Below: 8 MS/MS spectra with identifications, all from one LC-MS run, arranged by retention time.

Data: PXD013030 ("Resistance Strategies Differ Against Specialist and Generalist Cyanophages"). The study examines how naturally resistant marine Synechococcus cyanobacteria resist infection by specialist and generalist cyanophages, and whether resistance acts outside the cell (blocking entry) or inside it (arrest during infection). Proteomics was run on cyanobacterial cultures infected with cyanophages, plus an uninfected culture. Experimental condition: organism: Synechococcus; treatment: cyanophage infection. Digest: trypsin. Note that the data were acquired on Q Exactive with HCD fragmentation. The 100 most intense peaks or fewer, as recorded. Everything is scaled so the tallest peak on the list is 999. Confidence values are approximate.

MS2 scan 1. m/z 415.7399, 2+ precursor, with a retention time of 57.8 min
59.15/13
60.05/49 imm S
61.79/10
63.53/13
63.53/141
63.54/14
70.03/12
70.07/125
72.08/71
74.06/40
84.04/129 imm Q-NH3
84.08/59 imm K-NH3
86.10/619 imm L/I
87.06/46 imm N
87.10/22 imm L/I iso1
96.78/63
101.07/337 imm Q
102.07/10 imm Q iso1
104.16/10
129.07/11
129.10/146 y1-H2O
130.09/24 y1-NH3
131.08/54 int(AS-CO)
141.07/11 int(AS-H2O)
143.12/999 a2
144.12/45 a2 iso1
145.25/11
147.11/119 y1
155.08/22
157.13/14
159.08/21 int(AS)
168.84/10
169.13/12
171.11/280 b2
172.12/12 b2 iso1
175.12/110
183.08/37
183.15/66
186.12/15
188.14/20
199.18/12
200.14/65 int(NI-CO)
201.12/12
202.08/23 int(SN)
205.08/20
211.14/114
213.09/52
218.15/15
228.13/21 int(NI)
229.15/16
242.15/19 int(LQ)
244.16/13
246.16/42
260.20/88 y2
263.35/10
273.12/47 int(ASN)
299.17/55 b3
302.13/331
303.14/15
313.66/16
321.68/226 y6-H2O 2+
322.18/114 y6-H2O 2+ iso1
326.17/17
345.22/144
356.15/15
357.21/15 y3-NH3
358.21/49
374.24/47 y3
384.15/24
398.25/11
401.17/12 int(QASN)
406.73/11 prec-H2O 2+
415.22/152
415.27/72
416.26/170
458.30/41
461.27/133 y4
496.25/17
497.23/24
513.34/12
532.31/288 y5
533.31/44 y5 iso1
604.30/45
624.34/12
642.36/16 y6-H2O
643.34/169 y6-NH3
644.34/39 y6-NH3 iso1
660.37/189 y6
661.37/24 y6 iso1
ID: GLQASNIK
Conf.: confident
Chemical formula: C35H63N11O12; Calculated monoisotopic mass: 829.4658 Da; Precursor neutral mass: 829.465 Da

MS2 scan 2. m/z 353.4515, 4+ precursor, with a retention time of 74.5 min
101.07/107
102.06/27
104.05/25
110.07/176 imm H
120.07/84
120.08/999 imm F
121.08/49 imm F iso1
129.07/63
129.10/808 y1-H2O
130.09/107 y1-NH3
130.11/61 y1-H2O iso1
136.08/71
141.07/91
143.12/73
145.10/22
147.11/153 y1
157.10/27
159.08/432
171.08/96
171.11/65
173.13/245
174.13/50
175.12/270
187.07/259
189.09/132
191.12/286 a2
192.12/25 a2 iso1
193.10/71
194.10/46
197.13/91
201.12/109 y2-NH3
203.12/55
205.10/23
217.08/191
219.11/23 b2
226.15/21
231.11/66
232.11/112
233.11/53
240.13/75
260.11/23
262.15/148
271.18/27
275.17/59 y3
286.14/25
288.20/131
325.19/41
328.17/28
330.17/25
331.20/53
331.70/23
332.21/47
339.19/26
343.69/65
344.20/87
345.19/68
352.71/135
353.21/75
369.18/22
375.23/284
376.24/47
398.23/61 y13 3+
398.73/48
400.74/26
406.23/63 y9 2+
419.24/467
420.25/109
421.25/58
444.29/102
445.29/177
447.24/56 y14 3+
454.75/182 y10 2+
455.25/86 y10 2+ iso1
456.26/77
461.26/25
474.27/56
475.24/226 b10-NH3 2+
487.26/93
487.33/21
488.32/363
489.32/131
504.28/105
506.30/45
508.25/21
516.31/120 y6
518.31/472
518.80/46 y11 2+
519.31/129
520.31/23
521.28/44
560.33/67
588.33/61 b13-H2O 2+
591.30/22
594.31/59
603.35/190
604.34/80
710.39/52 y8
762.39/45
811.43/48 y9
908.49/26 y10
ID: AFGVKPTGHAGLGAK
Conf.: confident
Chemical formula: C64H103N19O17; Calculated monoisotopic mass: 1409.7779 Da; Precursor neutral mass: 1409.777 Da

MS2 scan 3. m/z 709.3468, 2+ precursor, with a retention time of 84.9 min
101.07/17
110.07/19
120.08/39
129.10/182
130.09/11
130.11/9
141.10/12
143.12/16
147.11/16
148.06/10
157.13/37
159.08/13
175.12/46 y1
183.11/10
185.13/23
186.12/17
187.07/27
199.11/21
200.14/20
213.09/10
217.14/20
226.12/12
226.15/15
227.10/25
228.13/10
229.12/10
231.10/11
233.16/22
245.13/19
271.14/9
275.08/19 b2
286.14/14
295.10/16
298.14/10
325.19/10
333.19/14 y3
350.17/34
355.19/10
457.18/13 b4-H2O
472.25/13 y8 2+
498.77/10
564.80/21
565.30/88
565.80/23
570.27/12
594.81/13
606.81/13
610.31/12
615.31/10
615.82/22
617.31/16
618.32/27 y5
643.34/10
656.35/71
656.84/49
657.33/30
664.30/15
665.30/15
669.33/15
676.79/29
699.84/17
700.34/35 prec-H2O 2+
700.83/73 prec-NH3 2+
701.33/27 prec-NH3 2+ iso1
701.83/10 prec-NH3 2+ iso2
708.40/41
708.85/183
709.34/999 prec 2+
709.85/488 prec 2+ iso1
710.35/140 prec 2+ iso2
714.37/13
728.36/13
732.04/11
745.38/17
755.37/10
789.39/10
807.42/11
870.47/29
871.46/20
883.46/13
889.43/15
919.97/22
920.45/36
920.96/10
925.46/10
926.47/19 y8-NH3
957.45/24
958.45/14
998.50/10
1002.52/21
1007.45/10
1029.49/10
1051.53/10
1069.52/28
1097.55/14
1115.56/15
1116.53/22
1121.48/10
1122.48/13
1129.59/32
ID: NC(+57.02)SLPLDRETGR
Conf.: fairly confident
Chemical formula: C56H96N20O21S; Calculated monoisotopic mass: 1416.6780 Da; Precursor neutral mass: 1416.679 Da

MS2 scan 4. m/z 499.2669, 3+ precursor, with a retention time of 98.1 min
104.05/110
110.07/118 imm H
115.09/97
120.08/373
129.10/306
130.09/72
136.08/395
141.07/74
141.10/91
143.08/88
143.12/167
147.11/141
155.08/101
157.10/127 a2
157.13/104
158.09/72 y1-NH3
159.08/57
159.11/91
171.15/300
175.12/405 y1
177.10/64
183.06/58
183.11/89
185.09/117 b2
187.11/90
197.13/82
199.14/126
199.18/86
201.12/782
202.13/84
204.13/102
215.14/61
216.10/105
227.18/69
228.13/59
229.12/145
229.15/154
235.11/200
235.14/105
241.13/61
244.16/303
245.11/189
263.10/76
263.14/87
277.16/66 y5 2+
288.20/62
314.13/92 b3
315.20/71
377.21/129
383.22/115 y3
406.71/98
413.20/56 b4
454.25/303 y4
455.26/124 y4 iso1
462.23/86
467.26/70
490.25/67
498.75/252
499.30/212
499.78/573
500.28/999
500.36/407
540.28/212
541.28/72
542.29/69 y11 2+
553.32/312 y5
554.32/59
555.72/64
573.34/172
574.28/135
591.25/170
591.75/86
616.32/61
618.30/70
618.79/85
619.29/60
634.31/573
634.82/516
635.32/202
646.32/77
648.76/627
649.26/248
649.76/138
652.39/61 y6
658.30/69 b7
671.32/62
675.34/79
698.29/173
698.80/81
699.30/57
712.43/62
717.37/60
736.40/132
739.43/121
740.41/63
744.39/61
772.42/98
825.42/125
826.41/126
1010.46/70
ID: SPEVTGSVSVVAAHR
Conf.: confident
Chemical formula: C63H106N20O22; Calculated monoisotopic mass: 1494.7791 Da; Precursor neutral mass: 1494.779 Da

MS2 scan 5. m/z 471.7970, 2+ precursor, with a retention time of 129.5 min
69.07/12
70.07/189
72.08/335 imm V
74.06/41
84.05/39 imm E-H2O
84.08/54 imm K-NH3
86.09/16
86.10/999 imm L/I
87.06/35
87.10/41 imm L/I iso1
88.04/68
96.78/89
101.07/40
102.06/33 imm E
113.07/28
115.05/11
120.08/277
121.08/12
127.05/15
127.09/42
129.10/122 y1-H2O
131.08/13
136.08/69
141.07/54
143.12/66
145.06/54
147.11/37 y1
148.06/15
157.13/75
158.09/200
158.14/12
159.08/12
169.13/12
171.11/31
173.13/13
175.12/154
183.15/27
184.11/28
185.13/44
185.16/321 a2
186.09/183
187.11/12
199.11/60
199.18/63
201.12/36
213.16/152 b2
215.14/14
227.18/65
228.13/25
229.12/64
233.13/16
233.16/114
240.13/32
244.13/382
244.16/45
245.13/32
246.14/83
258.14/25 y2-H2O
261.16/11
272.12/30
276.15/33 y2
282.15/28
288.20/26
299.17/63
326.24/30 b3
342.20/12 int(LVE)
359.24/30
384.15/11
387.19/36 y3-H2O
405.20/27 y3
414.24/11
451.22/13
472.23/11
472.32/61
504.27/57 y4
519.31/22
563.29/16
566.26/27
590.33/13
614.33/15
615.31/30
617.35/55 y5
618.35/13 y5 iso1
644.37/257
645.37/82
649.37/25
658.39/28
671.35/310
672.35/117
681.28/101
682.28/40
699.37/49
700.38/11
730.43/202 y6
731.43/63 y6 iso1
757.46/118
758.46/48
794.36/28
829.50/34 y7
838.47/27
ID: IVLLVEEK
Conf.: confident
Chemical formula: C44H79N9O13; Calculated monoisotopic mass: 941.5797 Da; Precursor neutral mass: 941.579 Da

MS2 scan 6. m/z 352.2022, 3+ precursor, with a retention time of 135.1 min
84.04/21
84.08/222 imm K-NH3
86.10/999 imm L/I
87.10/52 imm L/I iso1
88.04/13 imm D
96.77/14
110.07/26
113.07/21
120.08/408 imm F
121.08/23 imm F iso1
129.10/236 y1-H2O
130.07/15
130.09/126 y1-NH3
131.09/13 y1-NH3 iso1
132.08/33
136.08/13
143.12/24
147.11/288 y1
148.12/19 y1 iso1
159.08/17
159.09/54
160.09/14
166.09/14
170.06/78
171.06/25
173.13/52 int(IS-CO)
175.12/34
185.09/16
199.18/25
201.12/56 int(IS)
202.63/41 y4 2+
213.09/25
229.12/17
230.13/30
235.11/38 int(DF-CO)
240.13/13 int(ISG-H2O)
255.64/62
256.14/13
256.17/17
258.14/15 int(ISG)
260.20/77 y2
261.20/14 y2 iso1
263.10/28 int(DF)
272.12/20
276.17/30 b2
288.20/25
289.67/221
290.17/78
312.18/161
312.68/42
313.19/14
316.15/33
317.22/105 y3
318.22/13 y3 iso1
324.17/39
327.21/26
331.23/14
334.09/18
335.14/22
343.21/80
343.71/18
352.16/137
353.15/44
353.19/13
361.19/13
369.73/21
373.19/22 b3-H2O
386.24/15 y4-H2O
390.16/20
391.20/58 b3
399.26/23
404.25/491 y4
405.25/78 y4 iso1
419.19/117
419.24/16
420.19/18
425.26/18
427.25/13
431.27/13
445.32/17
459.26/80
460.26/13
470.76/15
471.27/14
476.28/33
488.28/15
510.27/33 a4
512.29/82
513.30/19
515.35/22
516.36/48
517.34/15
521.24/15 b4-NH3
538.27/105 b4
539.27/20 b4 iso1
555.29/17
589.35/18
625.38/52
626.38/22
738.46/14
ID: FKDFISGLK
Conf.: confident
Chemical formula: C51H79N11O13; Calculated monoisotopic mass: 1053.5859 Da; Precursor neutral mass: 1053.585 Da

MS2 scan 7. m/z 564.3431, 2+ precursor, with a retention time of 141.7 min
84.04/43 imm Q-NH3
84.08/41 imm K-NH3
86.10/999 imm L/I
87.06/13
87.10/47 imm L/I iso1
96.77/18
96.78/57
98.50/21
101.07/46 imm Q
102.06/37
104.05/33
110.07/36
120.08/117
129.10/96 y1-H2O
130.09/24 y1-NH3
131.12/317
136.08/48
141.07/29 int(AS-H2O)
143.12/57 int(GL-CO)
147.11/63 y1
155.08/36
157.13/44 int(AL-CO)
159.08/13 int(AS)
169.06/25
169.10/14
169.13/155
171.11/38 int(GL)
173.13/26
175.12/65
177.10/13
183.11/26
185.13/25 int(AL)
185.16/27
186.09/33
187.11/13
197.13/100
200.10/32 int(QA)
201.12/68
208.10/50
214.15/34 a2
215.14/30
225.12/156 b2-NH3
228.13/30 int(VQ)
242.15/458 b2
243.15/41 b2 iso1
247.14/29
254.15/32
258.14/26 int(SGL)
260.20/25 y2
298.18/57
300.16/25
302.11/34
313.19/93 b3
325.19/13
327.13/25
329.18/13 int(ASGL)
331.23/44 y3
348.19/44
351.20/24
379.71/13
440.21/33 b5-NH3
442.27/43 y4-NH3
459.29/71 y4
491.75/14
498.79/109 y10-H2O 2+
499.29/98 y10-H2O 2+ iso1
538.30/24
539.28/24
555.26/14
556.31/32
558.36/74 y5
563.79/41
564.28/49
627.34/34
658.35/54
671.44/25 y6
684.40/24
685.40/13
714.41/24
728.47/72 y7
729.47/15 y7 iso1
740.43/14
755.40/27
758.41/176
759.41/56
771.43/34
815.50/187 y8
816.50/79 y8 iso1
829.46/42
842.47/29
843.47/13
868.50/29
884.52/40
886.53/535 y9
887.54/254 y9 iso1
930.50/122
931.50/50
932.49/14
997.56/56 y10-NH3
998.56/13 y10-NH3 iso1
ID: LQASGLVQALK
Conf.: confident
Chemical formula: C50H90N14O15; Calculated monoisotopic mass: 1126.6710 Da; Precursor neutral mass: 1126.672 Da

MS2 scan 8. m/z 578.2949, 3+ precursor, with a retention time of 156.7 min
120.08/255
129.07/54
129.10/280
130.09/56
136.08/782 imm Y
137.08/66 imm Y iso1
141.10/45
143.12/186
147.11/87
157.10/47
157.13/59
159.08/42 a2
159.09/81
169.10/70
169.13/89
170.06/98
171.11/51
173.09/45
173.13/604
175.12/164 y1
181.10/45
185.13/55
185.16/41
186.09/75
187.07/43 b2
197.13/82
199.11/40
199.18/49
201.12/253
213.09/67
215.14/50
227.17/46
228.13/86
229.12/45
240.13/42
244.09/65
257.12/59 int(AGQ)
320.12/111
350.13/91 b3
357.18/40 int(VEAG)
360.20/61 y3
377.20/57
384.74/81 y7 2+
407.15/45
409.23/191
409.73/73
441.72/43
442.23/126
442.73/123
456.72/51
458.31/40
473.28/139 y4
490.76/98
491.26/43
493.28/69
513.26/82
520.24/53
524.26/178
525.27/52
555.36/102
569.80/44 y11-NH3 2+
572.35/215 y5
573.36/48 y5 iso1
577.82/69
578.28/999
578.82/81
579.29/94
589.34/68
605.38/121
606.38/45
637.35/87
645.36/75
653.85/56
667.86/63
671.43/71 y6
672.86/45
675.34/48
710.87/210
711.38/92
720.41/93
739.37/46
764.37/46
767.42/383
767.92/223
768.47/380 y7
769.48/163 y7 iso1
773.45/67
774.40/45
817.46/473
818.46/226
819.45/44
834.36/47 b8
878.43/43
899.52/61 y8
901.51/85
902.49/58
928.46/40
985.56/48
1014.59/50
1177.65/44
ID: ADYVEAGQMPVVLANR
Conf.: confident
Chemical formula: C75H121N21O24S; Calculated monoisotopic mass: 1731.8614 Da; Precursor neutral mass: 1731.863 Da